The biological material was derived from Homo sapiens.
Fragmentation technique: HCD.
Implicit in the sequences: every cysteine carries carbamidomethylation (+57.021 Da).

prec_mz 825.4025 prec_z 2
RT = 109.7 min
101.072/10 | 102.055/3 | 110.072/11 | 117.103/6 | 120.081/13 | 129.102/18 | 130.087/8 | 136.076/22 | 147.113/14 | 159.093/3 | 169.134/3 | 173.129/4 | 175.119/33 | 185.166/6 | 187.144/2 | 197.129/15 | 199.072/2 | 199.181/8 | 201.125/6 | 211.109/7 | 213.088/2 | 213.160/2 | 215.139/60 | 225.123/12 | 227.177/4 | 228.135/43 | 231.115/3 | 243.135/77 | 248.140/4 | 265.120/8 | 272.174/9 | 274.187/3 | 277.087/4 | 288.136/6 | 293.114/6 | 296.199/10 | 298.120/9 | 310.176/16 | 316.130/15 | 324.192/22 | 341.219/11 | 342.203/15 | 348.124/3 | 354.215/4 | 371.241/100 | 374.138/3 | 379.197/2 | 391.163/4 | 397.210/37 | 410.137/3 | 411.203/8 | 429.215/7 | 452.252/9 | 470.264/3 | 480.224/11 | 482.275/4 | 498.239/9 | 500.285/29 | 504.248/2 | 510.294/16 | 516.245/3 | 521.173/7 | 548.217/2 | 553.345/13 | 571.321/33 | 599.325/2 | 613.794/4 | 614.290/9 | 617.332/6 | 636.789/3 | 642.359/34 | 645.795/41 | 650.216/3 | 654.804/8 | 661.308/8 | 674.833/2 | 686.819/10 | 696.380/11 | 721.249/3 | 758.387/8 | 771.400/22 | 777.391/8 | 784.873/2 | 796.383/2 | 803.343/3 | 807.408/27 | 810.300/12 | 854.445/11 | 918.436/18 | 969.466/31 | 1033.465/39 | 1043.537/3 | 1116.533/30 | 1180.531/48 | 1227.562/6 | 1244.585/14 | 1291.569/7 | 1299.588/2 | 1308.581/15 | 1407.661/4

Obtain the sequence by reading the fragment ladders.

Precursor: m/z 825.4025; charge: 2+; neutral mass: 1648.790 Da.

Start at 19.018 (water plus a proton) and follow the y series from the C-terminus:
y1 175.119: +156.101 = R
y2 274.187: +99.068 = V
y3 371.241: +97.054 = P
y4 500.285: +129.044 = E
y5 571.321: +71.036 = A
y6 642.359: +71.038 = A
y7 771.400: +129.041 = E
y8 918.436: +147.036 = M(+15.99)
y9 1033.465: +115.029 = D
y10 1180.531: +147.066 = F
y11 1308.581: +128.050 = Q
y12 1407.661: +99.080 = V
Going from the last y ion to the whole peptide (MH+): 242.14 = a gap that could be E + L/I, or K + N

b series | from N-terminus | start H+ (1.007):
b2 243.135: +242.128 = a gap that could be E + L/I, or K + N
b3 342.203: +99.068 = V
b4 470.264: +128.061 = Q
b5 617.332: +147.068 = F

Putting the steps together: (242.128 Da)VQFDM[+15.9949]EAAEPVR. This is not a full sequence.

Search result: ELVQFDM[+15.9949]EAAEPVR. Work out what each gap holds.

EL weighs 242.127, for the gap of 242.128.
The whole peptide comes to 1648.777 Da, against 1648.790 measured.

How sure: high
Peak identities:
101.07  immonium Q
102.06  a1
120.08  immonium F
169.13  int. PV-CO
175.12  y1
185.17  int. LV-CO
197.13  int. PV
213.16  int. LV
215.14  a2
225.12  b2-H2O
228.14  int. VQ
243.14  b2
274.19  y2
277.09  int. M[+15.9949]E
324.19  b3-H2O
341.22  int. LVQ
342.20  b3
348.12  int. M[+15.9949]EA
354.22  y3-NH3
371.24  y3
391.16  int. QFD
397.21  int. AEPV
410.14  int. FDM[+15.9949]
452.25  b4-H2O
470.26  b4
482.28  y4-H2O
500.29  y4
571.32  y5
599.33  b5-H2O
617.33  b5
642.36  y6
645.80  y11-H2O^2+
654.80  y11^2+
771.40  y7
918.44  y8
969.47  y9-CH4SO
1033.47  y9
1116.53  y10-CH4SO
1180.53  y10
1291.57  y11-NH3
1308.58  y11
1407.66  y12